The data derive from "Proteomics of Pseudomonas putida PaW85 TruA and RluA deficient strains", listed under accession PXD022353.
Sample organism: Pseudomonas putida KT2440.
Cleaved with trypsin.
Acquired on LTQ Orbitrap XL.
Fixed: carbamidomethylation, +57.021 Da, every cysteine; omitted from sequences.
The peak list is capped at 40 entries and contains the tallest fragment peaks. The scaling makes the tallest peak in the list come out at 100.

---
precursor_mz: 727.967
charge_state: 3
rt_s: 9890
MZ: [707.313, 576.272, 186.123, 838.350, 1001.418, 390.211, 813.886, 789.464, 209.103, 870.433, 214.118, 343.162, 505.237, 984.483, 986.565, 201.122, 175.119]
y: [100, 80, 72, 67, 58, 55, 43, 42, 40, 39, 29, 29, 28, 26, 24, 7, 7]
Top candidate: EVEQESFNSMYMMADSGAR (90%)
Elemental formula: C89H136N24O34S3
Theoretical neutral mass: 2180.8813 Da
Intensity explained: 54%
Bonds covered: 7 of 18
From protein: DNA-directed RNA polymerase subunit beta' (rpoC, Q88QP1)
Residues: 713-731
Organism: Pseudomonas putida
Precursor neutral mass: 2180.879 Da
Ion assignments: 175.119 -> y(1), 201.122 -> a(2), 390.211 -> y(4), 505.237 -> y(5), 576.272 -> y(6), 707.313 -> y(7), 838.350 -> y(8), 1001.418 -> y(9)